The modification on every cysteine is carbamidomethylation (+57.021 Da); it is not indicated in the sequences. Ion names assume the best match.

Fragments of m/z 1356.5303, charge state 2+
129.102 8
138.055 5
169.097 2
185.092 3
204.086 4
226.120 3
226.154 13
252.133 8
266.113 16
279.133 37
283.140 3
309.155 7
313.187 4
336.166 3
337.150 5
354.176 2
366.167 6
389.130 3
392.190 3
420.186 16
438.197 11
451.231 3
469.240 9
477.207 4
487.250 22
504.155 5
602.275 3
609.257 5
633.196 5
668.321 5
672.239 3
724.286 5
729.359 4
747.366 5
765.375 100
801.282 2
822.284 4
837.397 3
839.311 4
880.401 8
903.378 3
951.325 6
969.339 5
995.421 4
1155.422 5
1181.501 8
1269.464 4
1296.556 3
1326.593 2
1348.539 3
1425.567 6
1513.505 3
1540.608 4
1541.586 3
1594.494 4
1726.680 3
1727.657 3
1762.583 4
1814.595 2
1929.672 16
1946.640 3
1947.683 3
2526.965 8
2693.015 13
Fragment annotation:
- y2+ +PY, 279.133
- y3+ +S, 366.167
- y6+ +KSS, 668.321
- y7+ +P, 765.375
- y8+ +D, 880.401
- y9+ +D, 995.421
- y10+ +W, 1181.501
- y11+ +D, 1296.556
- y12+ +E, 1425.567
- y13+ +D, 1540.608
- y14+ +W, 1726.680
- y22+, 2526.965
- b3+ +QGP, 283.140
- b4+ +A, 354.176
- b17+, 1947.683
- y7-H2O+, 747.366
- b3-NH3+, 266.113
- b4-H2O+, 336.166
- b4-NH3+, 337.150
- b5-NH3+, 438.197
- b7-H2O+, 609.257
- b8-H2O+, 724.286
- b9-H2O+, 839.311
- b10-NH3+, 969.339
- b11-NH3+, 1155.422
- b12-H2O+, 1269.464
- b17-H2O+, 1929.672
- int(PA), 169.097
- int(SP), 185.092
- int(GPA), 226.120
- int(PK), 226.154
- int(PKS), 313.187
- int(TGDD), 389.130
- int(PKSSS), 487.250
Best candidate: QGPATGDDDEWDEDWDDPKSSSPY
Confidence: firm, 99%
Modified residues: none
Calculated mass: 2711.0419 Da
Mass error: +1.5 ppm
Share of listed intensity explained: 70%
Cleavages seen: 14 of 23
Measured neutral mass: 2711.046 Da
Order not fixed by the main ion series: Q1-G2, T5-E10, K19-S21, P23-Y24

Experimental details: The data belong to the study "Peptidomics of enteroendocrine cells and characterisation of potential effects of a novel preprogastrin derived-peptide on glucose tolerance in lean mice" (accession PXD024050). Organism of origin: Mus musculus. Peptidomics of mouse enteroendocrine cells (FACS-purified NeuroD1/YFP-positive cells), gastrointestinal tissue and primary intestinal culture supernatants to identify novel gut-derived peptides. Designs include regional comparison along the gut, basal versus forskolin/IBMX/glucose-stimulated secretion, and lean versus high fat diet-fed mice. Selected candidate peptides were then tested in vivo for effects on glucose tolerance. The samples were not digested with a protease. Instrument: Q Exactive.